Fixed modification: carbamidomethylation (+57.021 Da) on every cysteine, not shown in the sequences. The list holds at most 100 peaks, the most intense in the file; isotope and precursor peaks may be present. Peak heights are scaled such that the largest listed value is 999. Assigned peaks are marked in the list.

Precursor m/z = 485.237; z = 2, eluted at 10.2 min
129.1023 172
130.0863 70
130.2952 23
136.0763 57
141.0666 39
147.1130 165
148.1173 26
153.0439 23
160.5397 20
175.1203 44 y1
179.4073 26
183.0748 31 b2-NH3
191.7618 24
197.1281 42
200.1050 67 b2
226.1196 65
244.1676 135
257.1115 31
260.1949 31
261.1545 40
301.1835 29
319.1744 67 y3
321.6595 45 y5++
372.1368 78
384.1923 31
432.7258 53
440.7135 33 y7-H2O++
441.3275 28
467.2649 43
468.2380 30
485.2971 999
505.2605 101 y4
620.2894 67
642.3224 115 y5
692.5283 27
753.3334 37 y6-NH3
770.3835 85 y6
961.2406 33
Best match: AQQHWGSR
Certainty: 0.99
PTMs: none
Calculated mass: 968.4577 Da
Backbone bonds with an ion: 5 of 7
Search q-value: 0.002
From protein: DNA polymerase delta subunit 2 (Pold2, O35654)
Species: Mus musculus

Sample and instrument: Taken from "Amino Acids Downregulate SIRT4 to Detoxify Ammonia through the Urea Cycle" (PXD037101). The sample under study is from Mus musculus. FASP digestion with trypsin, immunoaffinity enrichment of carbamyl-lysine peptides with a pan-anti-carbamyl lysine antibody, desalting; nanoLC C18 reversed-phase on an Orbitrap Fusion Lumos, data-dependent acquisition with HCD fragmentation. Recorded for this sample: material: liver; extract: carbamyl-lysine peptide immunoenrichment. Protease: trypsin. How were the spectra acquired? On Orbitrap Fusion Lumos, using HCD.